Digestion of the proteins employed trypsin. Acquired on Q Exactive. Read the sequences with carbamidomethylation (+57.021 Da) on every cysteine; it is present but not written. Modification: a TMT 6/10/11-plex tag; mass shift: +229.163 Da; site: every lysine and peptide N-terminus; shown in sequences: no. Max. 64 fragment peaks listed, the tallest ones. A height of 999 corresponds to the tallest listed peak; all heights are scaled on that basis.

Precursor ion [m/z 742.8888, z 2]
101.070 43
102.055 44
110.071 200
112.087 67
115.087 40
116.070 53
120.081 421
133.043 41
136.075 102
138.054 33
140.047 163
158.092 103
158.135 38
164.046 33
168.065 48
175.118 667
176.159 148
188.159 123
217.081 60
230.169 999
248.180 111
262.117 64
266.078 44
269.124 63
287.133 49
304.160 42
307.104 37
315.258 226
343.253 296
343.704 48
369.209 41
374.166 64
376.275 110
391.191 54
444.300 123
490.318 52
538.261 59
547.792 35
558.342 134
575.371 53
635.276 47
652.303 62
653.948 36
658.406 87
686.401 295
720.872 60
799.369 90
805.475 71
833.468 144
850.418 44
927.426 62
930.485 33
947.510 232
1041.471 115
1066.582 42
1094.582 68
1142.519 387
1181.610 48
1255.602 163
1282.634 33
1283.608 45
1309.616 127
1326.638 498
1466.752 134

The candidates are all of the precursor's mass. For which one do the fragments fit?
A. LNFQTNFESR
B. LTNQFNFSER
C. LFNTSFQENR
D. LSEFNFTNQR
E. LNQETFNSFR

Option B, LTNQFNFSER.

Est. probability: 99%
Ions assigned:
immonium Q 101.070
immonium E 102.055
immonium R-NH3 112.087
immonium F 120.081
y1-NH3+ 158.092
y1+ 175.118
internal SE 217.081
cleaved tag 230.169
internal FN 262.117
y2-NH3+ 287.133
y2+ 304.160
a1+ 315.258
b1+ 343.253
y3-NH3+ 374.166
y3+ 391.191
b2+ 444.300
y4+ 538.261
b3+ 558.342
y5-NH3+ 635.276
y5+ 652.303
a4+ 658.406
b4+ 686.401
y6+ 799.369
a5+ 805.475
b5+ 833.468
y7+ 927.426
b6-NH3+ 930.485
b6+ 947.510
y8+ 1041.471
a7+ 1066.582
b7+ 1094.582
y9+ 1142.519
b8+ 1181.610